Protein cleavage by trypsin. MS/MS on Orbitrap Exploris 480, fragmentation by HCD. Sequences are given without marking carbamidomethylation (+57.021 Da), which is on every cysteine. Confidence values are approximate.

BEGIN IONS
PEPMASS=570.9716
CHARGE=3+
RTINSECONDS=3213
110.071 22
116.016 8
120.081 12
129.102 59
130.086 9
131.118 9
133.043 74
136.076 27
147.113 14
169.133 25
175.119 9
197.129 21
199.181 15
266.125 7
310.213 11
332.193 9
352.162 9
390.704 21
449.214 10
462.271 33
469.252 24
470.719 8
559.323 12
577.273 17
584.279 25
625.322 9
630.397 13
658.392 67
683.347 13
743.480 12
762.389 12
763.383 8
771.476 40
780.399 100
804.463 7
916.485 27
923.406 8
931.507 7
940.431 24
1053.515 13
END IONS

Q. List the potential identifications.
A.
- KYGLPVLCPVDHQGK, secure, 99%

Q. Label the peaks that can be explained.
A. 110.071 = H immonium | 129.102 = y1-H2O | 130.086 = y1-NH3 | 133.043 = C(cam) immonium | 136.076 = Y immonium | 147.113 = y1 | 169.133 = internal PV-CO | 197.129 = internal PV | 266.125 = internal HQ | 310.213 = internal LPV | 332.193 = y3 | 352.162 = internal VDH | 390.704 = y7++ | 449.214 = internal PVDH | 462.271 = b4 | 469.252 = y4 | 470.719 = y8++ | 559.323 = b5 | 577.273 = internal PVDHQ | 584.279 = y5 | 625.322 = y11++ | 630.397 = a6 | 658.392 = b6 | 683.347 = y6 | 743.480 = a7 | 762.389 = y7-H2O | 771.476 = b7 | 780.399 = y7 | 923.406 = y8-NH3 | 931.507 = b8 | 940.431 = y8 | 1053.515 = y9

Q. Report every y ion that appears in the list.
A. y1, y3, y4, y5, y6, y7, y8, y9 and y11.

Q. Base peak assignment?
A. The annotation at m/z 780.399 is y7, which stands for the last 7 residues (PVDHQGK), charge 1+.

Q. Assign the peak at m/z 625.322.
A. The ion y11++ gives the peak at m/z 625.322; it corresponds to the last 11 residues (PVLCPVDHQGK), charge 2+.

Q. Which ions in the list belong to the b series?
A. b4, b5, b6, b7 and b8.